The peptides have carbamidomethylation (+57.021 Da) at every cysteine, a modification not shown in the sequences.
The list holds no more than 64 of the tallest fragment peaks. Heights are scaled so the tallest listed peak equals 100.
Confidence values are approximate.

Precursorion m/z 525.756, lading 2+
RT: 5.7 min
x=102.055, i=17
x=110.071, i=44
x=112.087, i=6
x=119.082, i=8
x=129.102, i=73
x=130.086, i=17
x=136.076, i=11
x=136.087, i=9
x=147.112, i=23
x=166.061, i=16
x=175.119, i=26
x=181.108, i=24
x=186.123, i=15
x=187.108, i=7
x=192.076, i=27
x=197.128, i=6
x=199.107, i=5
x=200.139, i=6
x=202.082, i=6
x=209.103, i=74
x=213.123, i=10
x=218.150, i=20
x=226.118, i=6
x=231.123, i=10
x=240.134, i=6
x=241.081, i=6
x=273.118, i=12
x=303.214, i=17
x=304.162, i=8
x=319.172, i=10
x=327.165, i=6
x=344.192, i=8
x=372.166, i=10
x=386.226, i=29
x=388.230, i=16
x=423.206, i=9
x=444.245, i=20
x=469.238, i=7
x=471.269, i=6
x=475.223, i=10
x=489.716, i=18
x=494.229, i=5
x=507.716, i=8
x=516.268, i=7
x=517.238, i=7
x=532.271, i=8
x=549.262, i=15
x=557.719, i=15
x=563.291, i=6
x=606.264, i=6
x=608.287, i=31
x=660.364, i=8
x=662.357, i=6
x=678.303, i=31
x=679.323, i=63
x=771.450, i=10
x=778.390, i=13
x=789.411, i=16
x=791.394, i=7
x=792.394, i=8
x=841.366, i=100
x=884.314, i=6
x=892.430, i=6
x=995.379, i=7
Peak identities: {"129.102": "y_1-H2O", "130.086": "y_1-NH3", "147.112": "y_1", "273.118": "b_3", "517.238": "p-NH3^2+", "608.287": "y_6", "679.323": "y_7", "778.390": "y_8", "892.430": "y_9"}
Peptide: ASNVAGSDTTK
Conf.: secure
Mods: none; Molecular formula: C41H71N13O19; Monoisotopic mass: 1049.4989 Da; Bonds covered: 5 of 10; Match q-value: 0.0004; Protein: Titin (TTN, Q8WZ42); Protein positions: 9347-9357; Measured neutral mass: 1049.497 Da; Order taken from the database: A1-S2, G6-T10

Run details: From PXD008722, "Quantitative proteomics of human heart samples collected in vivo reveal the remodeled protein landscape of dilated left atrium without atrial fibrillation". Species: Homo sapiens. Conditions of this sample: material: right atrium biopsy; clinical group: mitral valve regurgitation; fraction: 2. Enzymatic digestion was performed using trypsin. MS instrument: Q Exactive | fragmentation: HCD.